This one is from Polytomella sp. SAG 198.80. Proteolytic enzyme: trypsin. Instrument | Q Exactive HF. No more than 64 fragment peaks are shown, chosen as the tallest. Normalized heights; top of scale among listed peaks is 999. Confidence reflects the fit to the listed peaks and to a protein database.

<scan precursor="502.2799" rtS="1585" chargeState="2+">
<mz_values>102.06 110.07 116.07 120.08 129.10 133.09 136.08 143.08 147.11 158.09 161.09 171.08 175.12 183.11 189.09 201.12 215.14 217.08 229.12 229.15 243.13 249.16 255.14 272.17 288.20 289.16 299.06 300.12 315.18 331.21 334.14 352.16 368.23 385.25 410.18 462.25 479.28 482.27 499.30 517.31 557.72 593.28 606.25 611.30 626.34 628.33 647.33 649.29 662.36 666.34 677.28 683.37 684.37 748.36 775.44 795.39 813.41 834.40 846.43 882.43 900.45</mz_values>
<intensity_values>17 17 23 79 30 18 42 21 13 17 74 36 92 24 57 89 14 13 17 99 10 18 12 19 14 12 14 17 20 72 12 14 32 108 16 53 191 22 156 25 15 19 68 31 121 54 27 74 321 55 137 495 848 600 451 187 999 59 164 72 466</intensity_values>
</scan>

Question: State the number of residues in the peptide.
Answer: 8 amino acid residues.

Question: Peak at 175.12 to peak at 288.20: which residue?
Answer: gap=113.08; residue=leucine or isoleucine (L/I); residue mass=113.08

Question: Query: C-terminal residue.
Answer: R = arginine.

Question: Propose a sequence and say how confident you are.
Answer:
#1 EVLYNPLR - high, 99%

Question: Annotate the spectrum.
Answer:
- y1, 175.12
- y2, 288.20
- y3, 385.25
- y4, 499.30
- y5, 662.36
- y6, 775.44
- b2, 229.12
- y1-NH3, 158.09
- y3-NH3, 368.23
- y4-NH3, 482.27
- a1, 102.06
- a2, 201.12
- imm. Y, 136.08

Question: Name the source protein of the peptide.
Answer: Peroxin-19 (PPAR00522_LOCUS22129, A0A7S0VN39, Polytomella parva), residues 254 to 261.

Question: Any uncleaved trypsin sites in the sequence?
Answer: No missed sites.

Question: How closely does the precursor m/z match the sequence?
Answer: The mass error is -4.6 ppm, as the calculated m/z is 502.2822.